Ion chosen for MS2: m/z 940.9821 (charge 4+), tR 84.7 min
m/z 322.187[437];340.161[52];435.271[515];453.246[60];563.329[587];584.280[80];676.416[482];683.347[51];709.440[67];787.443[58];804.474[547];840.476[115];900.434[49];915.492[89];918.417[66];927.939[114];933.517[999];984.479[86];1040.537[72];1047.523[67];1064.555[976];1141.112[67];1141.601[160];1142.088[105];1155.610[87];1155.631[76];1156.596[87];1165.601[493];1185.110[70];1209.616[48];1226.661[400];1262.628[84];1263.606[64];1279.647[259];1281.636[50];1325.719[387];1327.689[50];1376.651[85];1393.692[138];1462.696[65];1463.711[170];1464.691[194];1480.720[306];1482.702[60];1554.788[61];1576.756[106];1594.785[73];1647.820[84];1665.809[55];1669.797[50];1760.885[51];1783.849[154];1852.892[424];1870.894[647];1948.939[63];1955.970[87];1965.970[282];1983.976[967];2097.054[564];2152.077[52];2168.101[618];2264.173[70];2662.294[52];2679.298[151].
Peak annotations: y2 +FR at 322.187, y3 +L at 435.271, y4 +Q at 563.329, y5 +L at 676.416, y6 +Q at 804.474, y7 +E at 933.517, y8 +M at 1064.555, y9 +T at 1165.601, y10 +N at 1279.647, y11 +N at 1393.692, y12 +S at 1480.720, b6 at 709.440, b7 +M at 840.476, b10 +VTD at 1155.610, b11 +A at 1226.661, b12 +V at 1325.719, b14 +ND at 1554.788, b15 +D at 1669.797, b16 +N at 1783.849, b17 +S at 1870.894, b18 +I at 1983.976, b19 +I at 2097.054, b20 +A at 2168.101, b21(2+) +L at 1141.112, y6-17 at 787.443, y7-18 at 915.492, y8-17 at 1047.523, y10-17 at 1262.628, y11-17 at 1376.651, y12-18 at 1462.696, y12-17 at 1463.711, y13-17 at 1576.756, y14-17 at 1647.820, y15-17 at 1760.885, b11-17 at 1209.616, b17-18 at 1852.892, b18-18 at 1965.970, b19-17(2+) at 1040.537, b21-17 at 2264.173, internal-PNQ at 340.161, internal-PNQL at 453.246
Peptide call: KKPNQLMVTDAVNDDNSIIALSNNTMEQLQLFR, probability 99%
Formula: C160H266N46O54S2
Share of listed intensity explained: 86%
Cleavages seen: 23 of 32

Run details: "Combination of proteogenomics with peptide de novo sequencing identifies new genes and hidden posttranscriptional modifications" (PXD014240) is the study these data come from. The sample was prepared from Sordaria macrospora. The sample: strain: R19027 (wild type); genotype: wild type; genome: PRJNA391581; material: mycelium; time: 7 days; medium: BMM liquid medium; method: trypsin digestion, pH 8. The protease here was trypsin.